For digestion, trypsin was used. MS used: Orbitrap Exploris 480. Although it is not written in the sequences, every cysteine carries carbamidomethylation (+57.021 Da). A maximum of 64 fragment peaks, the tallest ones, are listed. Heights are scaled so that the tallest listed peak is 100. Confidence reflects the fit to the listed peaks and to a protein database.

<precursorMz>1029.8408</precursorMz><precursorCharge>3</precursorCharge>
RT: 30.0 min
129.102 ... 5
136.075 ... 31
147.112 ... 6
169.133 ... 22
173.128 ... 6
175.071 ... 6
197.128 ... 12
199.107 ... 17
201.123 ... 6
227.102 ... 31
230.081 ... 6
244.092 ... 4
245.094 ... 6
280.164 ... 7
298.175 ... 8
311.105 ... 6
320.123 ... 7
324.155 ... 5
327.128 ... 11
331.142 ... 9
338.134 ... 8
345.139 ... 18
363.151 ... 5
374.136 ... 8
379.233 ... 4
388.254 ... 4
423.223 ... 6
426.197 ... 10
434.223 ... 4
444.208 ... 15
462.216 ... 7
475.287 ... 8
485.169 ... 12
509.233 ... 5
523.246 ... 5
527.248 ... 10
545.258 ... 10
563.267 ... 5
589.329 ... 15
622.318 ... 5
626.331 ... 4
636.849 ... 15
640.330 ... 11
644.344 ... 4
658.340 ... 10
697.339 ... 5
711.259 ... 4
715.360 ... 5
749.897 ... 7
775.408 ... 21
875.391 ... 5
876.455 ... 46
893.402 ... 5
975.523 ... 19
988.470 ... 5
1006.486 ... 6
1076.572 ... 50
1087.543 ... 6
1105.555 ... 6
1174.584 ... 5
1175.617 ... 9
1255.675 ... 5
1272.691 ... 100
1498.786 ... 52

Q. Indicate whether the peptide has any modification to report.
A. Yes. Present: oxidation on M15.

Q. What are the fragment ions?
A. 147.112 y1 +K, 388.254 y4 +GAL, 475.287 y5 +S, 589.329 y6 +N, 775.408 y7 +W, 876.455 y8 +T, 975.523 y9 +V, 1076.572 y10 +T, 1272.691 y12 +PV, 636.849 y12++, 1498.786 y14 +PE, 749.897 y14++, 175.071 b2 +SS, 363.151 b4 +ST, 462.216 b5 +V, 563.267 b6 +T, 893.402 b9 +LGC, 1006.486 b10 +L, 1105.555 b11 +V, 129.102 y1-H2O, 1255.675 y12-NH3, 244.092 b3-H2O, 345.139 b4-H2O, 444.208 b5-H2O, 545.258 b6-H2O, 658.340 b7-H2O, 715.360 b8-H2O, 875.391 b9-H2O, 988.470 b10-H2O, 1087.543 b11-H2O, 1174.584 b12-H2O, 434.223 a5, 169.133 int PV-CO, 173.128 int TV-CO, 197.128 int PV, 199.107 int PE-CO, 201.123 int TV, 227.102 int PE, 245.094 int M(ox)P, 280.164 int PVT-H2O, 298.175 int PVT, 311.105 int YM(ox), 320.123 int SSY-H2O, 324.155 int PEP, 331.142 int LGC, 338.134 int SSY, 374.136 int M(ox)PE, 423.223 int PEPV, 485.169 int SSYM(ox), 136.075 immonium Y

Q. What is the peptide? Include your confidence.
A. SSSTVTLGCLVSSYM(ox)PEPVTVTWNSGALK [high, 99%]

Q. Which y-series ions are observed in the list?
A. y1, y4, y5, y6, y7, y8, y9, y10, y12 and y14.

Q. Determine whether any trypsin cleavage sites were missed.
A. Missed cleavages: none.